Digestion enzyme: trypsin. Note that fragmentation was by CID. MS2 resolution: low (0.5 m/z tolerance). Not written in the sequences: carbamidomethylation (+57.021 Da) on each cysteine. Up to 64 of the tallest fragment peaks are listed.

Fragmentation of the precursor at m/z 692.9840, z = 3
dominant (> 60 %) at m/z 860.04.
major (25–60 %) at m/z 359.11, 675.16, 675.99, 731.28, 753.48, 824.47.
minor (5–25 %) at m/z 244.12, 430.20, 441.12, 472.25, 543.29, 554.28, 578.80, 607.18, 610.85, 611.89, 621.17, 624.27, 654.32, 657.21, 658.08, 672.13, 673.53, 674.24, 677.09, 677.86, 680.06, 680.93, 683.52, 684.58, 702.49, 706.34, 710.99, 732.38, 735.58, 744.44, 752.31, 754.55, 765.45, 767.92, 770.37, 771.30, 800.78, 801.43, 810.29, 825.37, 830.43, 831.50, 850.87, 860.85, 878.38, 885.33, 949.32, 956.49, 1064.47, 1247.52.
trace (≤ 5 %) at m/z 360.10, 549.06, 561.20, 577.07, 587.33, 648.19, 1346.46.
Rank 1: VENQDAIDACMVGMLADPK - high
Chemical formula: C85H141N23O31S3 | Calculated monoisotopic mass: 2075.9326 Da | Precursor error: -1.2 ppm | Backbone bonds with an ion: 11 of 18 | Observed mass: 2075.930 Da
Labelled peaks: b16^2 at 860.04, b15^2 at 824.47, y3 at 359.11, y7 at 731.28, b6 at 657.21, b12^2 at 673.53, y6 at 674.24, y2 at 244.12, b7 at 770.37, b14^2 at 767.92, y12^2 at 654.32, b11^2 at 624.27, y4 at 430.20, y7 M+1 at 732.38, y5 at 543.29, y8 at 830.43, b16-H2O^2 at 850.87, b9 at 956.49, b11 at 1247.52, b7 M+1 at 771.30, y13^2 at 710.99, b6 M+1 at 658.08, b7-H2O at 752.31, y9-H2O^2 at 472.25, b8 at 885.33, y10^2 at 561.20, b12 at 1346.46, y3 M+1 at 360.10